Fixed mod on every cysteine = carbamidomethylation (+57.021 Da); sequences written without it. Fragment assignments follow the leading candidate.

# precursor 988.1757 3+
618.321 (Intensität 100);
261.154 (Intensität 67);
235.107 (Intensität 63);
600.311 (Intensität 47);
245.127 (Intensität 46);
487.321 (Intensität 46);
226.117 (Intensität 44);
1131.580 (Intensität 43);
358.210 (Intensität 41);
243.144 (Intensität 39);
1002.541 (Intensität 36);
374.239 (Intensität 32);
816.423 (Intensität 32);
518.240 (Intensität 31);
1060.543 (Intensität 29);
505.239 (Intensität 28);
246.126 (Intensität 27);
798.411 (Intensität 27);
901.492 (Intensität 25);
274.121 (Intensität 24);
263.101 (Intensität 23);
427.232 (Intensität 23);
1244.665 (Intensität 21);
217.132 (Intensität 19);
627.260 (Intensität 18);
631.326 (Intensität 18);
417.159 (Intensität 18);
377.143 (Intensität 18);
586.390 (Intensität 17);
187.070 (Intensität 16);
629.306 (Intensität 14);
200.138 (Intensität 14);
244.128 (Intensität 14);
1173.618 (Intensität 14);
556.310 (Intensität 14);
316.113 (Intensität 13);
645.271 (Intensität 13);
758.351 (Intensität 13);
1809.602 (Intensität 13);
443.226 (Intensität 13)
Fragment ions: 618.321 [b(5)+] | 261.154 [y(2)+] | 235.107 [a(2)+] | 600.311 [b(5)-H2O+] | 245.127 [PF internal] | 487.321 [y(4)+] | 1131.580 [y(10)+] | 358.210 [PFL internal] | 243.144 [y(2)-H2O+] | 1002.541 [y(9)+] | 374.239 [y(3)+] | 816.423 [b(7)+] | 518.240 [PFLC internal] | 1060.543 [b(9)+] | 505.239 [b(4)+] | 246.126 [LC-CO internal] | 798.411 [b(7)-H2O+] | 901.492 [y(8)+] | 274.121 [LC internal] | 263.101 [b(2)+] | 1244.665 [y(11)+] | 217.132 [PF-CO internal] | 631.326 [PFLCI internal] | 417.159 [ETGE internal] | 377.143 [b(3)+] | 586.390 [y(5)+] | 187.070 [GE internal] | 244.128 [y(2)-NH3+] | 1173.618 [b(10)+] | 556.310 [PTPFL internal] | 316.113 [GEE internal] | 443.226 [PTPF internal]
Best match: DFNKLPTPFLCIGTNIETGEEVLLNK (secure)
Molecular formula: C133H212N32O42S; Precursor mass error: -3.5 ppm; Intensity explained: 87%; Bond coverage: 15 of 25; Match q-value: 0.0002; Protein match: Patatin (Fjoh_0727, A5FM04); Protein's organism: Flavobacterium johnsoniae; Precursor neutral mass: 2961.505 Da; Order not fixed by the main ion series: D1-F2, P6-T7, P8-F9, C11-N15, G19-E21, N25-K26

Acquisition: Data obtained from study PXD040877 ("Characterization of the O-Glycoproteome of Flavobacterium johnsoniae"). Origin (species): Flavobacterium johnsoniae UW101. Sample conditions: strain: UW101; material: soluble fraction; extract: SDS-PAGE gel bands, trypsin digest. Digested with trypsin. The mass spectrometer was Orbitrap Fusion Lumos.